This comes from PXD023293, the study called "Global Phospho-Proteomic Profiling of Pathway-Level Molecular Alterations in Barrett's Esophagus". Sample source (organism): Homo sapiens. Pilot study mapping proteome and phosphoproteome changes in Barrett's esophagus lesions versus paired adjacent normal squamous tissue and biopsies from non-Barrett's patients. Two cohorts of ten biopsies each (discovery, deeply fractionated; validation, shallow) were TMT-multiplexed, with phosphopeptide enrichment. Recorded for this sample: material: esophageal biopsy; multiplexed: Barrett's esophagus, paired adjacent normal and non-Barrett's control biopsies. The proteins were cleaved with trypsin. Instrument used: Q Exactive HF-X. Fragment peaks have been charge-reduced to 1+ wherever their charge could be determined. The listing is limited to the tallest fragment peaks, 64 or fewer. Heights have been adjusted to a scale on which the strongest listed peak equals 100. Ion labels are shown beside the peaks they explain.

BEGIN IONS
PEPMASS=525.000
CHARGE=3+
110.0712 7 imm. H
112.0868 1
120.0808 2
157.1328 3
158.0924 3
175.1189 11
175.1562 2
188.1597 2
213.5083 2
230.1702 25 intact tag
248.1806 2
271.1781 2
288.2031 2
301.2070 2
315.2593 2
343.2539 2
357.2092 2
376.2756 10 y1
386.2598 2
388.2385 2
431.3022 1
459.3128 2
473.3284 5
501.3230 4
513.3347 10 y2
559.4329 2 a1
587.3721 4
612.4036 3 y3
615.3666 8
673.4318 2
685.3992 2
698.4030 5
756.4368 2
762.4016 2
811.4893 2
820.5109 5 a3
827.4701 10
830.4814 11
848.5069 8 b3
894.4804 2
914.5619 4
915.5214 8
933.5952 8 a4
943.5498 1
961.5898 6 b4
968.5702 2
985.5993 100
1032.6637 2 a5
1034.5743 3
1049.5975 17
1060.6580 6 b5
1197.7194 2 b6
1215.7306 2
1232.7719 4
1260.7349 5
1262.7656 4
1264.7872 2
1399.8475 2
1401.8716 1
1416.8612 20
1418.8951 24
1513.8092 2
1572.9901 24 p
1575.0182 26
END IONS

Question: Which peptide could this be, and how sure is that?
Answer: {"[TMT6plex]-K[TMT6plex]TC[Carbamidomethyl]IVHK[TMT6plex]": "90%"}

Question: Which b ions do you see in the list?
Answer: b3, b4, b5 and b6.